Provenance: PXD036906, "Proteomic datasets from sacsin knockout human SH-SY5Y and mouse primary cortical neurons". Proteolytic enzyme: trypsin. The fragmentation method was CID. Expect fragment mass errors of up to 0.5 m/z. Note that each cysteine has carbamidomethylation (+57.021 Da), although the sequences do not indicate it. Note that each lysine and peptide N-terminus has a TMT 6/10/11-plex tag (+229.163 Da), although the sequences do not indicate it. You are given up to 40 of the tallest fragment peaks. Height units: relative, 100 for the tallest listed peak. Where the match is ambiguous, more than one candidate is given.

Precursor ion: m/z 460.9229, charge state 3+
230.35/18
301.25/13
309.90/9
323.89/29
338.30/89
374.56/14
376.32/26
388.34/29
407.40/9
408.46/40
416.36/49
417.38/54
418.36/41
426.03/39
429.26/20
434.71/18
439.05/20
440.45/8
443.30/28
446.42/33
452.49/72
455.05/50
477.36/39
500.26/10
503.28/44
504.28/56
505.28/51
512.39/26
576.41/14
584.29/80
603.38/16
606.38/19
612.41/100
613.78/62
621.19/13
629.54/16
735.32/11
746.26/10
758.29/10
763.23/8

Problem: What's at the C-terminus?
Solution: K, lysine.

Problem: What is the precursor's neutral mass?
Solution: 1379.747 Da, found by subtracting 1.00728 from the m/z and multiplying the difference by 3.

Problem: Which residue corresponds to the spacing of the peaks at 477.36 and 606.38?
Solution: It works out to 129.02, which fits glutamate (E) (residue mass 129.04).

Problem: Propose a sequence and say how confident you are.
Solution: RMEEETK [fairly high]

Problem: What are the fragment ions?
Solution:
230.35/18 [unassigned]
301.25/13 [unassigned]
309.90/9 [unassigned]
323.89/29 [b3++]
338.30/89 [unassigned]
374.56/14 [unassigned]
376.32/26 [y1]
388.34/29 [b4++]
407.40/9 [unassigned]
408.46/40 [unassigned]
416.36/49 [unassigned]
417.38/54 [unassigned]
418.36/41 [unassigned]
426.03/39 [unassigned]
429.26/20 [unassigned]
434.71/18 [unassigned]
439.05/20 [unassigned]
440.45/8 [unassigned]
443.30/28 [unassigned]
446.42/33 [unassigned]
452.49/72 [unassigned]
455.05/50 [p-H2O+++]
477.36/39 [y2]
500.26/10 [b2-NH3]
503.28/44 [b6++]
504.28/56 [unassigned]
505.28/51 [unassigned]
512.39/26 [unassigned]
576.41/14 [unassigned]
584.29/80 [unassigned]
603.38/16 [unassigned]
606.38/19 [y3]
612.41/100 [unassigned]
613.78/62 [unassigned]
621.19/13 [unassigned]
629.54/16 [unassigned]
735.32/11 [y4]
746.26/10 [unassigned]
758.29/10 [unassigned]
763.23/8 [unassigned]